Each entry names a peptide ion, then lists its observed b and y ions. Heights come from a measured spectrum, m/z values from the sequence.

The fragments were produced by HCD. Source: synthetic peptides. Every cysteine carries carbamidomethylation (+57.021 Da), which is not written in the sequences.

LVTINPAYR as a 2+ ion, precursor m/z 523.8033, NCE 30
* 175.119 -> 5 (y1)
* 213.160 -> 27 (b2)
* 310.661 -> 3 (y5^2+)
* 314.207 -> 12 (b3)
* 338.182 -> 2 (y2)
* 409.219 -> 2 (y3)
* 506.272 -> 34 (y4)
* 620.315 -> 47 (y5)
* 733.399 -> 19 (y6)
* 834.447 -> 100 (y7)
* 933.515 -> 7 (y8)

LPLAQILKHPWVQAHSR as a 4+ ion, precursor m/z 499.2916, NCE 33
* 175.119 -> 21 (y1)
* 200.107 -> 19 (y5^3+)
* 211.144 -> 50 (b2)
* 262.151 -> 9 (y2)
* 324.228 -> 4 (b3)
* 327.507 -> 21 (y8^3+)
* 349.191 -> 5 (y6^2+)
* 373.193 -> 8 (y9^3+)
* 399.210 -> 20 (y3)
* 442.230 -> 6 (y7^2+)
* 453.586 -> 3 (y11^3+)
* 470.247 -> 31 (y4)
* 490.757 -> 100 (y8^2+)
* 523.324 -> 17 (b5)
* 533.967 -> 8 (y13^3+)
* 557.646 -> 32 (y14^3+)
* 559.286 -> 27 (y9^2+)
* 595.341 -> 29 (y15^3+)
* 598.306 -> 51 (y5)
* 607.349 -> 5 (b16^3+)
* 623.334 -> 13 (y10^2+)
* 627.692 -> 39 (y16^3+)
* 636.408 -> 10 (b6)
* 679.876 -> 28 (y11^2+)
* 697.374 -> 45 (y6)
* 736.418 -> 38 (y12^2+)
* 800.447 -> 9 (y13^2+)
* 835.966 -> 36 (y14^2+)
* 892.508 -> 8 (y15^2+)
* 980.506 -> 63 (y8)
* 1117.565 -> 16 (y9)

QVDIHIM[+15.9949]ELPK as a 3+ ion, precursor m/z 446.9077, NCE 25
* 147.113 -> 3 (y1)
* 228.134 -> 2 (b2)
* 244.166 -> 17 (y2)
* 357.250 -> 4 (y3)
* 373.709 -> 6 (y6^2+)
* 442.239 -> 44 (y7^2+)
* 486.292 -> 3 (y4)
* 498.781 -> 32 (y8^2+)
* 548.279 -> 2 (b9^2+)
* 556.294 -> 100 (y9^2+)
* 596.805 -> 2 (b10^2+)
* 605.829 -> 9 (y10^2+)
* 633.328 -> 7 (y5)
* 746.412 -> 10 (y6)
* 883.471 -> 4 (y7)

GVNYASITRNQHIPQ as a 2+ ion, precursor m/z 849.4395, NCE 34
* 136.074 -> 1 (imm(Y))
* 147.076 -> 20 (y1)
* 157.097 -> 4 (b2)
* 244.129 -> 100 (y2)
* 271.140 -> 12 (b3)
* 357.213 -> 3 (y3)
* 434.203 -> 3 (b4)
* 505.241 -> 2 (b5)
* 602.807 -> 2 (b11^2+)
* 671.337 -> 14 (b12^2+)
* 705.357 -> 2 (b7)
* 714.373 -> 2 (y12^2+)
* 727.879 -> 3 (b13^2+)
* 771.395 -> 2 (y13^2+)
* 962.505 -> 2 (b9)
* 993.522 -> 4 (y8)
* 1076.548 -> 3 (b10)
* 1106.607 -> 2 (y9)
* 1193.639 -> 6 (y10)
* 1204.607 -> 17 (b11)
* 1264.676 -> 6 (y11)
* 1341.666 -> 18 (b12)
* 1427.739 -> 18 (y12)
* 1454.750 -> 17 (b13)

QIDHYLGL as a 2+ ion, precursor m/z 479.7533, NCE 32
* 132.102 -> 100 (y1)
* 189.123 -> 36 (y2)
* 242.150 -> 1 (b2)
* 302.207 -> 3 (y3)
* 329.153 -> 2 (b5^2+)
* 357.177 -> 14 (b3)
* 414.206 -> 2 (b7^2+)
* 494.236 -> 11 (b4)
* 657.299 -> 11 (b5)
* 717.357 -> 4 (y6)
* 770.383 -> 3 (b6)

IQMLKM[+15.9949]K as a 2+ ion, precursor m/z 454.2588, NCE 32
* 147.113 -> 15 (y1)
* 242.150 -> 71 (b2)
* 268.167 -> 1 (y4^2+)
* 294.148 -> 29 (y2)
* 333.688 -> 2 (y5^2+)
* 397.717 -> 25 (y6^2+)
* 422.243 -> 32 (y3)
* 486.274 -> 2 (b4)
* 535.327 -> 19 (y4)
* 666.368 -> 100 (y5)
* 761.405 -> 3 (b6)
* 794.426 -> 28 (y6)

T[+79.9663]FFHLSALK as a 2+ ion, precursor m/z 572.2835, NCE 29
* 147.113 -> 58 (y1)
* 260.197 -> 14 (y2)
* 331.234 -> 10 (y3)
* 334.708 -> 21 (y6^2+)
* 408.242 -> 23 (y7^2+)
* 418.266 -> 16 (y4)
* 481.777 -> 12 (y8^2+)
* 531.350 -> 21 (y5)
* 668.409 -> 100 (y6)
* 815.477 -> 39 (y7)
* 962.546 -> 16 (y8)

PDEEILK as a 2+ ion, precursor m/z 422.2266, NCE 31
* 147.113 -> 64 (y1)
* 213.087 -> 35 (b2)
* 260.197 -> 48 (y2)
* 342.130 -> 30 (b3)
* 373.281 -> 15 (y3)
* 471.172 -> 94 (b4)
* 502.324 -> 12 (y4)
* 584.256 -> 30 (b5)
* 631.366 -> 31 (y5)
* 746.393 -> 100 (y6)

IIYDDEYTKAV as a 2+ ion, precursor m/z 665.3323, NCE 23
* 118.086 -> 4 (y1)
* 189.123 -> 10 (y2)
* 227.175 -> 62 (b2)
* 317.218 -> 8 (y3)
* 390.239 -> 4 (b3)
* 418.266 -> 6 (y4)
* 505.266 -> 4 (b4)
* 552.248 -> 17 (y9^2+)
* 571.274 -> 7 (b9^2+)
* 581.329 -> 5 (y5)
* 606.793 -> 17 (b10^2+)
* 608.790 -> 6 (y10^2+)
* 620.293 -> 3 (b5)
* 710.372 -> 4 (y6)
* 825.399 -> 7 (y7)
* 912.399 -> 4 (b7)
* 940.426 -> 19 (y8)
* 1013.446 -> 4 (b8)
* 1103.489 -> 100 (y9)
* 1141.541 -> 6 (b9)
* 1212.578 -> 6 (b10)
* 1216.573 -> 7 (y10)

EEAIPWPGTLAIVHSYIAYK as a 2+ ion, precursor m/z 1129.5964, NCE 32
* 147.113 -> 6 (y1)
* 259.092 -> 36 (b2)
* 310.176 -> 10 (y2)
* 330.130 -> 100 (b3)
* 381.213 -> 13 (y3)
* 443.214 -> 10 (b4)
* 494.297 -> 6 (y4)
* 540.266 -> 5 (b5)
* 639.366 -> 2 (y11^2+)
* 657.361 -> 4 (y5)
* 689.890 -> 2 (y12^2+)
* 718.401 -> 4 (y13^2+)
* 726.346 -> 4 (b6)
* 744.393 -> 13 (y6)
* 766.927 -> 78 (y14^2+)
* 859.967 -> 10 (y15^2+)
* 881.452 -> 27 (y7)
* 908.493 -> 22 (y16^2+)
* 965.035 -> 3 (y17^2+)
* 980.520 -> 24 (y8)
* 1093.604 -> 13 (y9)
* 1164.641 -> 13 (y10)
* 1277.725 -> 7 (y11)
* 1378.773 -> 3 (y12)
* 1435.794 -> 14 (y13)
* 1514.800 -> 7 (b14)
* 1532.847 -> 82 (y14)
* 1718.927 -> 5 (y15)
* 1815.979 -> 38 (y16)

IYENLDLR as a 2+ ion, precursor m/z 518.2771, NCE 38
* 175.119 -> 37 (y1)
* 277.155 -> 9 (b2)
* 288.203 -> 100 (y2)
* 403.230 -> 8 (y3)
* 516.314 -> 6 (y4)
* 630.357 -> 34 (y5)
* 759.400 -> 75 (y6)
* 922.463 -> 55 (y7)

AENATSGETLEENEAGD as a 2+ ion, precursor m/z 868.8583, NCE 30
* 134.045 -> 51 (y1)
* 191.066 -> 89 (y2)
* 201.087 -> 30 (b2)
* 262.103 -> 79 (y3)
* 315.130 -> 65 (b3)
* 386.167 -> 18 (b4)
* 391.146 -> 14 (y4)
* 487.215 -> 100 (b5)
* 505.189 -> 33 (y5)
* 634.231 -> 22 (y6)
* 760.311 -> 19 (b8)
* 763.274 -> 24 (y7)
* 861.358 -> 76 (b9)
* 876.358 -> 28 (y8)
* 974.443 -> 40 (b10)
* 1103.485 -> 45 (b11)
* 1232.528 -> 38 (b12)
* 1346.571 -> 13 (b13)